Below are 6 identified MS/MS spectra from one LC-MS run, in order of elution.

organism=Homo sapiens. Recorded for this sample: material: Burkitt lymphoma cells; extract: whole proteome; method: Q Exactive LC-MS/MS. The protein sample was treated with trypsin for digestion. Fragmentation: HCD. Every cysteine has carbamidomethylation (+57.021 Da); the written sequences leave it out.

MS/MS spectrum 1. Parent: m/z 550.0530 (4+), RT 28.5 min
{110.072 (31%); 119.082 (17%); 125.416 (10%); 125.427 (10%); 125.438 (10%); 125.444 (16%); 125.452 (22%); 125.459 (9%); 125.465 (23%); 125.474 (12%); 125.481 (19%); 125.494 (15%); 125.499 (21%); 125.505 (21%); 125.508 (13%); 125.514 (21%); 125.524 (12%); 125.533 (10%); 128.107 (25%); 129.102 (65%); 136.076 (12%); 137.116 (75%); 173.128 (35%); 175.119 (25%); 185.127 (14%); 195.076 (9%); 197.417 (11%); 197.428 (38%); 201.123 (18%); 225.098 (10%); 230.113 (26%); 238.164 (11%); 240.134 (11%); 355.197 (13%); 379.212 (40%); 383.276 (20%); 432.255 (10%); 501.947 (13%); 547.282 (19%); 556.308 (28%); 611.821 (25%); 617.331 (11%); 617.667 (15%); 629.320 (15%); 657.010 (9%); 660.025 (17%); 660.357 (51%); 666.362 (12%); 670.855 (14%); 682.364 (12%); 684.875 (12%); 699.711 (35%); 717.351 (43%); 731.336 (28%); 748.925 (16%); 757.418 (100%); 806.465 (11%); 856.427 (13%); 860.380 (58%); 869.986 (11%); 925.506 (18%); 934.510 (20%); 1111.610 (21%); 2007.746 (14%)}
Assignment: VTQEEIKKEPEKPIDREK picked at isotope +1
Confidence: fairly confident
Share of listed intensity explained: 35%
Protein's organism: Homo sapiens
Ions assigned:
y1-H2O	129.102
a2	173.128
b2	201.123
int(KEP)	355.197
y6++	379.212
y3	432.255
y4	547.282
y9++	556.308
y10-H2O++	611.821
y11++	684.875
y17+++	699.711
y12++	748.925
y6	757.418
y14++	869.986
y15-H2O++	925.506
y15++	934.510
y9	1111.610

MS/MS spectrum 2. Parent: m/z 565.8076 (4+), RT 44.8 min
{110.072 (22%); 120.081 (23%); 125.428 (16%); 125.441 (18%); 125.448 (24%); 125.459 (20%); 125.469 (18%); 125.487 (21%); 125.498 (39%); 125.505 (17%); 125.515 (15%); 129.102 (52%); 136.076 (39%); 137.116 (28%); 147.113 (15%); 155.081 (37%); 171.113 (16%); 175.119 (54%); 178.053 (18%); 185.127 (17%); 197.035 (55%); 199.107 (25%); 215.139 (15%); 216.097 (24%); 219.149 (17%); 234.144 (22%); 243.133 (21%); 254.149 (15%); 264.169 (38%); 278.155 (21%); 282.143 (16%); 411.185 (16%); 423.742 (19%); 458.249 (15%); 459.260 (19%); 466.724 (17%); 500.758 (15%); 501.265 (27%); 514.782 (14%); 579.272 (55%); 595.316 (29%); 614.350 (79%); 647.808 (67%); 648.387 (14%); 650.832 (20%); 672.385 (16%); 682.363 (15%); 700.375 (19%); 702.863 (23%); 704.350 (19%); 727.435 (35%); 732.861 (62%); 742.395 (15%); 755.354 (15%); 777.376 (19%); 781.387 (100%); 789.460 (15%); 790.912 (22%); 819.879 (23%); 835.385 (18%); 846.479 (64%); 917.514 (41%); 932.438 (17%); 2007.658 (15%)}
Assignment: KTAAELLQSQGSQAGGSQTLKR picked at isotope +1
Confidence: fairly confident
Share of listed intensity explained: 25%
Protein's organism: Homo sapiens
Ions assigned:
y1	175.119
y8++	423.742
y9++	459.260
b5	501.265
y10-NH3++	514.782
y12++	595.316
b6	614.350
y13-NH3++	650.832
y14++	702.863
b7	727.435
y7	789.460
y8	846.479
y9	917.514

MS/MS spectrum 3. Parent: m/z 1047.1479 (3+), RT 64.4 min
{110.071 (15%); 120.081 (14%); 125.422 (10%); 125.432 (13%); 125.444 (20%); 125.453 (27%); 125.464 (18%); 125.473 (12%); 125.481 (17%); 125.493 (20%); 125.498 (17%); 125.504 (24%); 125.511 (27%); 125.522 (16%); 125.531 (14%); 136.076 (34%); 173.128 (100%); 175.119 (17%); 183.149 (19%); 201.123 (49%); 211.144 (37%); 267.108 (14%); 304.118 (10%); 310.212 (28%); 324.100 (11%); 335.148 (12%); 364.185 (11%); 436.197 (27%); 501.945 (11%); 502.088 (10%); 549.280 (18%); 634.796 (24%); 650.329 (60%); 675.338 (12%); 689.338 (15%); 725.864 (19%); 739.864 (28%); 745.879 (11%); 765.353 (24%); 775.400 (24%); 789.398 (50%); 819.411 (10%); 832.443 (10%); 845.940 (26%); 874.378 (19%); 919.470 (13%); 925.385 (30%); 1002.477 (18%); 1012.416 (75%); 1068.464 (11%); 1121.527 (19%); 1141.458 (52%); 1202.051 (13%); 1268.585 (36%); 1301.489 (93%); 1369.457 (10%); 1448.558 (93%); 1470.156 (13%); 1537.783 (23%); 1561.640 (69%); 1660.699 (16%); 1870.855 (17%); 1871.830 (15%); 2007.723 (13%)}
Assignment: TVYCNVHKHEPLVLFCESCDTLTCR picked at isotope +1
Confidence: fairly confident
Share of listed intensity explained: 71%
Protein's organism: Homo sapiens
Ions assigned:
imm(H)	110.071
imm(F)	120.081
imm(Y)	136.076
a2	173.128
y1	175.119
int(PL-CO)	183.149
b2	201.123
int(PL)	211.144
int(HE)	267.108
int(PLV)	310.212
int(YC)	324.100
y2	335.148
b3	364.185
y3	436.197
y4	549.280
b10++	634.796
y5	650.329
b12++	739.864
y6	765.353
b13++	789.398
b14++	845.940
b7	874.378
b15++	919.470
y7	925.385
b8	1002.477
y8	1012.416
b9-H2O	1121.527
y9	1141.458
b10	1268.585
y10	1301.489
y11	1448.558
y12	1561.640
y13	1660.699
y15	1870.855

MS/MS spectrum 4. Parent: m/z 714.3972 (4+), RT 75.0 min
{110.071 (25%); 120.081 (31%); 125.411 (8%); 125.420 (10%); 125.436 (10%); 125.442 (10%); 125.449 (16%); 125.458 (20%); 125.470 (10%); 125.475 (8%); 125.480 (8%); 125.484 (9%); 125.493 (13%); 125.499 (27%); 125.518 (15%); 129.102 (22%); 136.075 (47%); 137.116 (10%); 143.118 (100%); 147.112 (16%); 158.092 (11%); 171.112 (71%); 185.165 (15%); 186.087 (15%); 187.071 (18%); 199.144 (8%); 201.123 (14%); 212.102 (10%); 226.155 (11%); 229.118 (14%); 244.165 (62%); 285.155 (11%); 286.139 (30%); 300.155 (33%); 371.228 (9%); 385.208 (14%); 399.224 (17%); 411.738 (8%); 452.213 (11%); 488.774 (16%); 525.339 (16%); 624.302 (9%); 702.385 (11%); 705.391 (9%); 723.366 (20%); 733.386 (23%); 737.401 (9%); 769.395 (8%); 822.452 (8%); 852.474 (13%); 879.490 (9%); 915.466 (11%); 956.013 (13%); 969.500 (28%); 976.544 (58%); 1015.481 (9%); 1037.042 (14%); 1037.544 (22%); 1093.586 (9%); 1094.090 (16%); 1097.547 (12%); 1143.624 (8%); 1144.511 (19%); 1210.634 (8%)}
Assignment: AVLGEVVLYSGARPLSHQPGPEAPALPK picked at isotope +1
Confidence: fairly confident
Share of listed intensity explained: 53%
Protein's organism: Homo sapiens
Ions assigned:
imm(H)	110.071
y1-H2O	129.102
imm(Y)	136.075
a2	143.118
y1	147.112
b2	171.112
y2-H2O	226.155
y2	244.165
int(GEV)	286.139
int(LGE)	300.155
int(GEVV)	385.208
int(VLGE)	399.224
y8++	411.738
int(PGPEA)	452.213
y10++	488.774
y5	525.339
y9	879.490
y10	976.544
y20++	1037.042
y20++ isotope	1037.544
y21++	1093.586
y21++ isotope	1094.090

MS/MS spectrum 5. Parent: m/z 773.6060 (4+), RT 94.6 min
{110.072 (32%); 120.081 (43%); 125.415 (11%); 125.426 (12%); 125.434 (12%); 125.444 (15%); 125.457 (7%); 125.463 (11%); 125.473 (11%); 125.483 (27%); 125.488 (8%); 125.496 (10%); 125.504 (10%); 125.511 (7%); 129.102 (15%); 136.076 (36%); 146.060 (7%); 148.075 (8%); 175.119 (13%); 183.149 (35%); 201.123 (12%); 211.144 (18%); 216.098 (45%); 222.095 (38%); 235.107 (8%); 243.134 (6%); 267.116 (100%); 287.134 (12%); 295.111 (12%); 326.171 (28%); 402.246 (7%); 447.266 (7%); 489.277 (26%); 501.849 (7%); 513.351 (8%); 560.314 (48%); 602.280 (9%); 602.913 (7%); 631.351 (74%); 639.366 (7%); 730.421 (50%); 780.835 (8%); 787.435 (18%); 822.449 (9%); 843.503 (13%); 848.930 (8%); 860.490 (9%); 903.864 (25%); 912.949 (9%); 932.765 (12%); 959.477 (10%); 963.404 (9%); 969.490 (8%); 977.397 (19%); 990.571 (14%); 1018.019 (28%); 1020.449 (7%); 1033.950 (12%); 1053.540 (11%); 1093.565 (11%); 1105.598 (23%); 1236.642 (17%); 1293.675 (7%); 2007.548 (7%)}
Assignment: MYPIDFEKDDDSNFHMDFIVAASNLR picked at isotope +1
Confidence: fairly confident
Share of listed intensity explained: 53%
Protein's organism: Homo sapiens
Ions assigned:
imm(H)	110.072
imm(F)	120.081
imm(Y)	136.076
y1	175.119
int(PI-CO)	183.149
int(PI)	211.144
a2	267.116
b2	295.111
int(PID)	326.171
y3	402.246
y4	489.277
y5	560.314
int(PIDFE)	602.280
y6	631.351
y7	730.421
y8	843.503
y24+++	932.765
y9	990.571
y10	1105.598
y11	1236.642

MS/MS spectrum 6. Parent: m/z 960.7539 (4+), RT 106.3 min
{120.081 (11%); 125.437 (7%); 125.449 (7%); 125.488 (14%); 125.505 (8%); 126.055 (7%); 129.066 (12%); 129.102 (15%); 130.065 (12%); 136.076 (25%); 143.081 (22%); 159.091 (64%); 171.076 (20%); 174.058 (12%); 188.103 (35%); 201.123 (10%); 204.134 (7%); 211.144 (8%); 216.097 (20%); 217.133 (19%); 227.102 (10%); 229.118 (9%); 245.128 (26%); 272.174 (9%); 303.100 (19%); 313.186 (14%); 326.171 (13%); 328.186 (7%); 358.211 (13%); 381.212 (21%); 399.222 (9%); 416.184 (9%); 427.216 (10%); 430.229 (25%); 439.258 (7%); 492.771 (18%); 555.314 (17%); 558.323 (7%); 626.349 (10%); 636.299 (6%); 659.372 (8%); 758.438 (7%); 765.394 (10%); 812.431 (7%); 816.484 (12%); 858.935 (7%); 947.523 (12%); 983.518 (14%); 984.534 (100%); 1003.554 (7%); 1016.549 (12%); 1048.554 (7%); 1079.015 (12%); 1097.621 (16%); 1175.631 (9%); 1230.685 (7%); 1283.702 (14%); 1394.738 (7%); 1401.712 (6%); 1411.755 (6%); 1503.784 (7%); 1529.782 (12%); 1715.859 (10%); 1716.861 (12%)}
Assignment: NTPFLYDLVMTHALQWPSLTVQWLPEVTKPEGK picked at isotope +1
Confidence: fairly confident
Share of listed intensity explained: 63%
Protein's organism: Homo sapiens
Ions assigned:
imm(F)	120.081
y1-H2O	129.102
imm(Y)	136.076
imm(W)	159.091
a2	188.103
int(SL)	201.123
y2	204.134
int(LP)	211.144
b2	216.097
int(PF-CO)	217.133
int(PE)	227.102
int(DL)	229.118
int(PF)	245.128
int(ALQ)	313.186
int(PEV)	326.171
int(DLV)	328.186
int(PFL)	358.211
int(PSLT)	399.222
int(PEVT)	427.216
y4	430.229
int(LPEV)	439.258
y9++	492.771
int(PEVTK)	555.314
y5	558.323
int(PSLTVQ)	626.349
int(PFLYD)	636.299
y6	659.372
y7	758.438
y9	984.534
y10	1097.621
y11	1283.702
y12-NH3	1394.738
y12	1411.755